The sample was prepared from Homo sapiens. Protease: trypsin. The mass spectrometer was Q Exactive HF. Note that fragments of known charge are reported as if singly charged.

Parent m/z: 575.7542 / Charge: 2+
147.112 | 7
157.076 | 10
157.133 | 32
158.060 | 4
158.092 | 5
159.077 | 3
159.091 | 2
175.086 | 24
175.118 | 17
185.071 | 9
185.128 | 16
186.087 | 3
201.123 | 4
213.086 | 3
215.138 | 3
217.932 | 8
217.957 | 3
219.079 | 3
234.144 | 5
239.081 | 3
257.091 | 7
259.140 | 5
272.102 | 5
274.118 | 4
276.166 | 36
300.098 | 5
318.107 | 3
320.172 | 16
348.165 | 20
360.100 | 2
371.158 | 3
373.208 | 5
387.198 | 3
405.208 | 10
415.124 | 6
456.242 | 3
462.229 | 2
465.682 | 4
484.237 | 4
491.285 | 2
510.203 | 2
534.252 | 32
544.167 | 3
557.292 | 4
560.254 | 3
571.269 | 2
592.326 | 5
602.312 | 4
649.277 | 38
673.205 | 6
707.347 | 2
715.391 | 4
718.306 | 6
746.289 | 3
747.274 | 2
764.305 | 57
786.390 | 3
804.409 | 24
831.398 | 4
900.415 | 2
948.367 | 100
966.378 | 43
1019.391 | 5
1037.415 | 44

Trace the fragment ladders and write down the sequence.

The precursor at m/z 575.7542 with charge 2+ has a neutral mass of 1149.494 Da.

y series from the C-terminal end, starting value H2O + H+ (19.018):
y1 175.118: +156.100 = R
y2 276.166: +101.048 = T
y3 405.208: +129.042 = E
y4 534.252: +129.044 = E
y5 649.277: +115.025 = D
y6 764.305: +115.028 = D
y ion 966.378: +202.073 = tentatively A + M, or C + V, or D + S, order unknown
y ion 1037.415: +71.037 = A
From: last y ion; to: whole peptide (MH+); difference: 113.09 = L/I

The b-ion series, read from the N-terminus, with a start of 1.007 (one proton):
b2 185.128: +184.121 = tentatively A + L/I, order unknown
b ion 387.198: +202.070 = tentatively A + M, or C + V, or D + S, order unknown

These steps get as far as LA[202.070 Da]DDEETR, leaving the gaps open. Any L could be I.

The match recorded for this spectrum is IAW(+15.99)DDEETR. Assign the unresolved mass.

202.070 = W(+15.99) (calculated 202.074)
Its calculated mass is 1149.494 Da, and the precursor gives 1149.494.

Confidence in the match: 0.90
Assigned peaks: 157.133 = a(2); 158.092 = y(1)-17; 159.091 = W immonium; 175.118 = y(1); 185.128 = b(2); 259.140 = y(2)-17; 274.118 = internal AW(+15.99); 276.166 = y(2); 318.107 = internal W(+15.99)D; 360.100 = internal DDE; 387.198 = b(3); 405.208 = y(3); 510.203 = y(8)-18^2+; 534.252 = y(4); 649.277 = y(5); 747.274 = y(6)-17; 764.305 = y(6); 948.367 = y(7)-18; 966.378 = y(7); 1037.415 = y(8)